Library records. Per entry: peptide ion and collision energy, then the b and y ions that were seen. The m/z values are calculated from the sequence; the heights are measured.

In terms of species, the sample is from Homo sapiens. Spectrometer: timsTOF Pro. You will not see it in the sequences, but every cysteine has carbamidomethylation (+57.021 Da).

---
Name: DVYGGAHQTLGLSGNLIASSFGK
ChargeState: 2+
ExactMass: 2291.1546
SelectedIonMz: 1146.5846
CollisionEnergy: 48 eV
peak_mz: [596.304,700.305,709.388,929.411,1042.495,1080.568,1193.652,1250.674,1464.806]
RelativeIntensity: [1.00,0.08,0.82,0.46,0.42,0.61,0.32,0.68,0.58]
ann: ["y6","b7","y7","b9","b10","y11","y12","y13","y15"]

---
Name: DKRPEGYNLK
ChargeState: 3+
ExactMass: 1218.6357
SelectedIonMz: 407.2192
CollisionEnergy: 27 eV
peak_mz: [244.129,260.197,374.240,400.230,488.764,552.812,594.325,626.326,683.347,723.367,820.420,846.410,960.453]
RelativeIntensity: [1.00,0.42,0.83,0.98,0.77,0.89,0.99,0.36,0.28,0.42,0.83,0.43,0.40]
ann: ["b2","y2","y3","b3","y8++","y9++","y5","b5","b6","y6","y7","b7","b8"]

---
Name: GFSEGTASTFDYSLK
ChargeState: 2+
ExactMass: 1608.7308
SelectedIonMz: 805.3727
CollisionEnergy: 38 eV
peak_mz: [292.129,421.172,625.319,650.278,772.388,873.435,960.467,1031.504,1132.552,1189.573,1405.648]
RelativeIntensity: [0.51,1.00,0.61,0.56,0.05,0.28,0.49,0.47,0.31,0.39,0.27]
ann: ["b3","b4","y5","b7","y6","y7","y8","y9","y10","y11","y13"]

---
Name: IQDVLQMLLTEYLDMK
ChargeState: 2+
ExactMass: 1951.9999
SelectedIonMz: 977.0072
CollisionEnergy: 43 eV
peak_mz: [357.177,456.245,506.264,569.329,669.328,697.388,798.370,828.428,899.418,941.512,1012.502,1054.597,1125.586,1256.626,1384.685]
RelativeIntensity: [0.76,0.75,0.81,0.50,0.34,0.60,1.00,0.43,0.49,0.54,0.61,0.44,0.42,0.67,0.45]
ann: ["b3","b4","y4","b5","y5","b6","y6","b7","y7","b8","y8","b9","y9","y10","y11"]

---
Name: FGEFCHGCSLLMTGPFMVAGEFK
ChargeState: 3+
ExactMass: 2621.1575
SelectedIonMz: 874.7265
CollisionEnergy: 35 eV
peak_mz: [480.245,513.260,541.771,551.282,592.294,598.237,650.351,654.779,657.815,720.299,770.823,781.391,799.333,835.319,928.460,995.350,1025.512,1071.486,1082.534,1145.020,1164.999,1183.582,1195.466,1209.541,1308.550,1314.622]
RelativeIntensity: [0.25,0.49,0.44,0.45,0.59,0.52,0.41,0.62,0.37,0.30,0.60,0.21,0.72,0.29,0.15,0.27,0.43,0.40,1.00,0.56,0.47,0.41,0.22,0.22,0.33,0.30]
ann: ["y4","y9++","y10++","y5","y11++","b10++","y6","b11++","y12++","b12++","b13++","y7","b14++","b7","y8","b8","y9","y19++","y10","y20++","b21++","y11","b10","y21++","b11","y12"]

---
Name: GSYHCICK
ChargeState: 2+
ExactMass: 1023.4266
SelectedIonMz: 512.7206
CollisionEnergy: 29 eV
peak_mz: [307.143,420.228,445.183,580.258,605.214,717.317,718.298,878.328,880.380]
RelativeIntensity: [0.72,0.78,1.00,0.90,0.53,0.99,0.62,0.76,0.73]
ann: ["y2","y3","b4","y4","b5","y5","b6","b7","y6"]

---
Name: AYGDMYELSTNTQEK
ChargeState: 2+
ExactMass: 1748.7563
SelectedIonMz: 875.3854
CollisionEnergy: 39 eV
peak_mz: [235.108,404.214,538.197,619.305,701.260,720.352,807.384,830.303,920.468,943.387,1030.419,1049.511,1212.574,1343.615,1458.642]
RelativeIntensity: [0.52,0.31,0.80,0.51,0.30,0.57,1.00,0.38,0.44,0.30,0.36,0.45,0.15,0.14,0.21]
ann: ["b2","y3","b5","y5","b6","y6","y7","b7","y8","b8","b9","y9","y10","y11","y12"]

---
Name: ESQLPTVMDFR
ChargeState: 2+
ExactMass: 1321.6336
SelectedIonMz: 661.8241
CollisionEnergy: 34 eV
peak_mz: [322.187,345.140,568.255,667.323,768.371,865.424,978.508]
RelativeIntensity: [0.24,0.55,0.41,0.26,0.18,1.00,0.34]
ann: ["y2","b3","y4","y5","y6","y7","y8"]

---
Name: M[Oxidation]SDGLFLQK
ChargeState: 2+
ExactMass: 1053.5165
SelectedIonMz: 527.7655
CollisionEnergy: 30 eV
peak_mz: [275.171,350.102,388.255,407.123,535.324,648.408,667.276,705.429,780.360,820.456,907.488]
RelativeIntensity: [1.00,0.88,0.55,0.46,0.90,0.62,0.55,0.47,0.60,0.60,0.35]
ann: ["y2","b3","y3","b4","y4","y5","b6","y6","b7","y7","y8"]

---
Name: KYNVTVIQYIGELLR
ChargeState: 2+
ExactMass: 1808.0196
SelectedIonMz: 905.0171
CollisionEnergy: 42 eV
peak_mz: [401.287,406.208,505.277,606.325,700.435,705.393,818.477,863.499,946.536,991.557,1104.641,1109.599,1203.710,1222.683,1304.757,1403.826,1517.869,1680.932]
RelativeIntensity: [1.00,0.93,0.80,0.61,0.50,0.55,0.37,0.85,0.73,0.55,0.27,0.39,0.10,0.50,0.81,0.36,0.07,0.31]
ann: ["y3","b3","b4","b5","y6","b6","b7","y7","b8","y8","y9","b9","y10","b10","y11","y12","y13","y14"]

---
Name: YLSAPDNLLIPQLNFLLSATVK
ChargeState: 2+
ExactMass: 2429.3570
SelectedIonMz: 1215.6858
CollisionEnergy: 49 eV
peak_mz: [347.229,418.266,505.298,618.382,731.466,761.346,874.430,878.535,987.515,992.578,1100.599,1105.662,1330.773,1443.857]
RelativeIntensity: [0.65,0.84,0.59,1.00,0.93,0.57,0.46,0.73,0.74,0.56,0.54,0.78,0.64,0.51]
ann: ["y3","y4","y5","y6","y7","b7","b8","y8","b9","y9","b10","y10","y12","y13"]

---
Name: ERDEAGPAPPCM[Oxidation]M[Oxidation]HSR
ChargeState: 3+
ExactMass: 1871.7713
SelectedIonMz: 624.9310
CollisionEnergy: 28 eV
peak_mz: [378.170,524.212,608.257,658.279,826.369,1047.417,1118.454]
RelativeIntensity: [0.79,1.00,0.72,0.48,0.56,0.20,0.31]
ann: ["b7++","y8++","y10++","b6","b8","y8","y9"]

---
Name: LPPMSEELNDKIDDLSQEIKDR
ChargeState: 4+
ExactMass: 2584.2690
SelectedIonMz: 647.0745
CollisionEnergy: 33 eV
peak_mz: [290.146,438.233,494.775,531.325,609.802,627.805,660.367,666.344,730.391,784.355,787.905,788.426,875.458,901.468,965.989,1011.482,1030.511,1074.027,1103.569,1139.547,1148.573,1218.596,1254.604,1331.680]
RelativeIntensity: [0.74,1.00,0.55,0.54,0.56,0.62,0.23,0.70,0.72,0.58,0.80,0.42,0.38,0.67,0.23,0.56,0.41,0.72,0.33,0.55,0.19,0.53,0.36,0.45]
ann: ["y2","y7++","y8++","y4","y10++","b11++","y5","y11++","y12++","b7","y13++","y6","y7","y15++","y16++","b9","y17++","y18++","y9","y19++","b20++","y10","b11","y11"]